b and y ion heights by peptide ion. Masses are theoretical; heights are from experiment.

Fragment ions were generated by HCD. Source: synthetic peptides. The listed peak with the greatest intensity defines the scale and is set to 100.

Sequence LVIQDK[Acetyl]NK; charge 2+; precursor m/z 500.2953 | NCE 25
147.113 / 1 [y1]
213.160 / 49 [b2]
261.156 / 2 [y2]
326.244 / 5 [b3]
337.677 / 1 [y5(2+)]
394.219 / 42 [y6(2+)]
431.261 / 4 [y3]
443.753 / 3 [y7(2+)]
454.302 / 1 [b4]
546.288 / 19 [y4]
674.347 / 32 [y5]
787.431 / 100 [y6]
886.499 / 9 [y7]

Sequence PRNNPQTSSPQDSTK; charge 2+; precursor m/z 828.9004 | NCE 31
147.113 / 33 [y1]
248.160 / 30 [y2]
254.161 / 19 [b2]
335.193 / 87 [y3]
368.204 / 12 [b3]
450.219 / 34 [y4]
482.247 / 53 [b4]
661.808 / 30 [b12(2+)]
675.331 / 93 [y6]
705.324 / 10 [b13(2+)]
707.358 / 36 [b6]
762.363 / 38 [y7]
780.374 / 26 [y14(2+)]
808.406 / 26 [b7]
849.395 / 33 [y8]
895.438 / 22 [b8]
950.443 / 11 [y9]
982.470 / 84 [b9]
1175.554 / 27 [y11]
1207.581 / 21 [b11]
1322.608 / 100 [b12]
1409.640 / 21 [b13]
1510.688 / 13 [b14]

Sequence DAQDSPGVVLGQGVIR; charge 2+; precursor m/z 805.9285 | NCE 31
175.119 / 15 [y1]
187.071 / 9 [b2]
288.203 / 6 [y2]
315.130 / 11 [b3]
430.157 / 7 [b4]
444.293 / 8 [y4]
517.189 / 5 [b5]
547.838 / 7 [y11(2+)]
572.352 / 2 [y5]
629.373 / 24 [y6]
742.457 / 28 [y7]
770.332 / 5 [b8]
841.525 / 37 [y8]
940.594 / 7 [y9]
997.615 / 13 [y10]
1094.668 / 100 [y11]
1181.700 / 19 [y12]
1296.727 / 23 [y13]

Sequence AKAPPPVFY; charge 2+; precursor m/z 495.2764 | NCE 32
182.081 / 100 [y1]
200.139 / 15 [b2]
233.145 / 22 [b5(2+)]
271.176 / 8 [b3]
281.671 / 36 [b6(2+)]
329.150 / 93 [y2]
331.205 / 2 [b7(2+)]
368.229 / 17 [b4]
404.739 / 4 [b8(2+)]
465.282 / 34 [b5]
525.271 / 9 [y4]
562.335 / 4 [b6]
622.324 / 43 [y5]
661.403 / 91 [b7]
719.376 / 15 [y6]
808.472 / 18 [b8]

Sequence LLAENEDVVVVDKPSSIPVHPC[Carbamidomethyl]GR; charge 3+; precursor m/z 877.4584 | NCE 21
227.175 / 44 [b2]
298.213 / 19 [b3]
411.706 / 19 [y7(2+)]
427.255 / 12 [b4]
489.224 / 12 [y4]
603.806 / 6 [y11(2+)]
667.854 / 19 [y12(2+)]
725.367 / 12 [y13(2+)]
774.901 / 25 [y14(2+)]
785.368 / 12 [b7]
822.404 / 38 [y7]
824.435 / 31 [y15(2+)]
873.970 / 31 [y16(2+)]
884.436 / 6 [b8]
923.504 / 12 [y17(2+)]
981.017 / 25 [y18(2+)]
983.504 / 6 [b9]
1045.539 / 19 [y19(2+)]
1071.576 / 6 [b20(2+)]
1082.573 / 6 [b10]
1102.560 / 38 [y20(2+)]
1167.081 / 31 [y21(2+)]
1202.600 / 100 [y22(2+)]
1206.605 / 12 [y11]

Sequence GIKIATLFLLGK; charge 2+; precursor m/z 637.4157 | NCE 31
147.113 / 11 [y1]
171.113 / 7 [b2]
204.134 / 39 [y2]
299.208 / 19 [b3]
317.218 / 28 [y3]
412.292 / 56 [b4]
422.768 / 2 [b8(2+)]
430.302 / 17 [y4]
479.310 / 1 [b9(2+)]
483.329 / 14 [b5]
552.363 / 70 [y10(2+)]
577.371 / 17 [y5]
584.377 / 4 [b6]
608.905 / 2 [y11(2+)]
690.455 / 11 [y6]
697.461 / 7 [b7]
791.503 / 29 [y7]
844.529 / 11 [b8]
862.540 / 100 [y8]
957.613 / 11 [b9]
975.624 / 68 [y9]
1070.697 / 4 [b10]
1103.719 / 12 [y10]

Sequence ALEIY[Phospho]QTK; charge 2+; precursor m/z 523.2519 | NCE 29
147.113 / 9 [y1]
185.128 / 80 [b2]
248.160 / 12 [y2]
314.171 / 25 [b3]
366.670 / 3 [y5(2+)]
376.219 / 8 [y3]
427.255 / 1 [b4]
431.191 / 8 [y6(2+)]
487.733 / 16 [y7(2+)]
619.249 / 71 [y4]
732.333 / 100 [y5]
861.375 / 83 [y6]
974.459 / 5 [y7]

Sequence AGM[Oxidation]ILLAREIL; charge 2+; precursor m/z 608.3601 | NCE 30
132.102 / 7 [y1]
245.186 / 6 [y2]
276.101 / 86 [b3]
389.185 / 29 [b4]
421.749 / 7 [b8(2+)]
486.271 / 13 [b9(2+)]
502.269 / 21 [b5]
530.330 / 14 [y4]
544.331 / 4 [y9(2+)]
601.367 / 58 [y5]
615.353 / 5 [b6]
714.451 / 88 [y6]
827.535 / 100 [y7]
842.492 / 5 [b8]
940.619 / 47 [y8]
971.534 / 34 [b9]
1084.618 / 4 [b10]